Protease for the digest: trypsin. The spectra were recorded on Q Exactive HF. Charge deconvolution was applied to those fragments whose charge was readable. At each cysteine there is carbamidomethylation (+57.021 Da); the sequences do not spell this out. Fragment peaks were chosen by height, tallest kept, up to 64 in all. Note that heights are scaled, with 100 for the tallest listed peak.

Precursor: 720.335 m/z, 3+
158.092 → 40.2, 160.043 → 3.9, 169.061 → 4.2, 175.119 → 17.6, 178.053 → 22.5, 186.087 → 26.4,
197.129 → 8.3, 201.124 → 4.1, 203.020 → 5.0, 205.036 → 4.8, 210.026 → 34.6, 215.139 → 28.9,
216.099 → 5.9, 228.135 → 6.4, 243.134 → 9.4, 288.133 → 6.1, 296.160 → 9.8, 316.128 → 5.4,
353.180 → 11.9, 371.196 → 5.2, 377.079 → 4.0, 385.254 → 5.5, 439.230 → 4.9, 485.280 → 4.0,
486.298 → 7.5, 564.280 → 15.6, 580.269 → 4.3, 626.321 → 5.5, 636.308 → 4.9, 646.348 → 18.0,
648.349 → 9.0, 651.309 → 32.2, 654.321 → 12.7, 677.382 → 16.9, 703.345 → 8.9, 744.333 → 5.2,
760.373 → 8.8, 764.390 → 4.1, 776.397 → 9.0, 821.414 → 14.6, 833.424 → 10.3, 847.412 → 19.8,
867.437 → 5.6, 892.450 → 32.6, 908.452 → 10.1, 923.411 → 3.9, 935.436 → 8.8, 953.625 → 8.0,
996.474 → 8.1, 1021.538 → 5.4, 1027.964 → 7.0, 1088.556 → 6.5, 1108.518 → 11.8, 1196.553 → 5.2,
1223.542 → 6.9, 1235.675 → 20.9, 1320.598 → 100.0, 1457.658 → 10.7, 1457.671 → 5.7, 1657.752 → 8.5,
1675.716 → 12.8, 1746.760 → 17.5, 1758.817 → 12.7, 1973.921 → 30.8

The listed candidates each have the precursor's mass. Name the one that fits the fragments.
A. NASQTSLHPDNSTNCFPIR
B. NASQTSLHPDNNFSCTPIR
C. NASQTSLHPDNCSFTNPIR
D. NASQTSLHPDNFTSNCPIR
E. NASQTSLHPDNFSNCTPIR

Option: E; peptide: NASQTSLHPDNFSNCTPIR. b and y ions that find a matching peak: 10 for A, 11 for B, 10 for C, 11 for D and 13 for E.

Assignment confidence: 0.99
Assigned peaks:
ion	m/z
a2	158.092
b2-NH3	169.061
y1	175.119
b2	186.087
y3	385.254
TSLH internal	439.230
y4	486.298
y6	760.373
y7	847.412
y16-NH3++	935.436
y9	1108.518
y10	1223.542
y11	1320.598
y12	1457.658
y14	1657.752
y15	1758.817
y17	1973.921